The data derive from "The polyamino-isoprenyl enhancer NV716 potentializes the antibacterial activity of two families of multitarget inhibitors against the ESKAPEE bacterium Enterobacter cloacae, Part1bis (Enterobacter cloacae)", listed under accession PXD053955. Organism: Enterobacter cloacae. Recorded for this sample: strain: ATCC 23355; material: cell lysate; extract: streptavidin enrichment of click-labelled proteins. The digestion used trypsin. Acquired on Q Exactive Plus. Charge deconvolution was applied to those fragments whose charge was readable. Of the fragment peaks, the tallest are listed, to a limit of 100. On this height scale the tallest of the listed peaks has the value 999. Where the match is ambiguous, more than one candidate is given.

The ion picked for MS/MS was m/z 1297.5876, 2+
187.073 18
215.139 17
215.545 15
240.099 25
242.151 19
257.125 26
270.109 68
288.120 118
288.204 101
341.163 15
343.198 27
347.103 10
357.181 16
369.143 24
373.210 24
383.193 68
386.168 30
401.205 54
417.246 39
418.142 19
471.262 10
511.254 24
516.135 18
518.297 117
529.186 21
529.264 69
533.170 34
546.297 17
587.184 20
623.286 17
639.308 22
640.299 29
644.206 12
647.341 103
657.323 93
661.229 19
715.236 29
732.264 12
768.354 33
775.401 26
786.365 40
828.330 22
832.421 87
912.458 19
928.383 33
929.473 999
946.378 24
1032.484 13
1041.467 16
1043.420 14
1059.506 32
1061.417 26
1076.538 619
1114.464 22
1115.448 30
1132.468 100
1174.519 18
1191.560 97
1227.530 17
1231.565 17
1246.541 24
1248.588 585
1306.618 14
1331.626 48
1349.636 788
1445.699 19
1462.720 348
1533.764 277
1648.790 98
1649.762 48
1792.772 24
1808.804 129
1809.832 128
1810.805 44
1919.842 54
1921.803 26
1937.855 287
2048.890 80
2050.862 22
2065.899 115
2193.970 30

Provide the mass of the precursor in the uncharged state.
Evaluating 2 × (m/z − 1.00728) gives 2593.161 Da.

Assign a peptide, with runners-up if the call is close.
ADTLQQEC[+57.0215]DALTGDFPGQETELR, 99%

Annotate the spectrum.
288.204 = y2, 417.246 = y3, 518.297 = y4, 647.341 = y5, 775.401 = y6, 832.421 = y7, 929.473 = y8, 1076.538 = y9, 1191.560 = y10, 1248.588 = y11, 1349.636 = y12, 1462.720 = y13, 1533.764 = y14, 1648.790 = y15, 1808.804 = y16, 1937.855 = y17, 2065.899 = y18, 2193.970 = y19, 187.073 = b2, 288.120 = b3, 401.205 = b4, 529.264 = b5, 657.323 = b6, 786.365 = b7, 946.378 = b8, 1061.417 = b9, 1132.468 = b10, 912.458 = y8-NH3, 1059.506 = y9-NH3, 1174.519 = y10-NH3, 1231.565 = y11-NH3, 1331.626 = y12-H2O, 1445.699 = y13-NH3, 1919.842 = y17-H2O, 2048.890 = y18-NH3, 270.109 = b3-H2O, 383.193 = b4-H2O, 511.254 = b5-H2O, 639.308 = b6-H2O, 640.299 = b6-NH3, 768.354 = b7-H2O, 928.383 = b8-H2O, 1043.420 = b9-H2O, 1114.464 = b10-H2O, 1115.448 = b10-NH3, 1227.530 = b11-H2O, 373.210 = a4, 215.139 = internal TL, 242.151 = internal LQ, 257.125 = internal QQ, 343.198 = internal TLQ, 347.103 = internal C[+57.0215]DA, 386.168 = internal QQE, 418.142 = internal QEC[+57.0215], 533.170 = internal QEC[+57.0215]D

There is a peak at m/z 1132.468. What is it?
The peak at m/z 1132.468 is assigned to b10, which represents the first 10 residues (ADTLQQECDA), charge 1+.

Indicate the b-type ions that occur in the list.
b2, b3, b4, b5, b6, b7, b8, b9 and b10.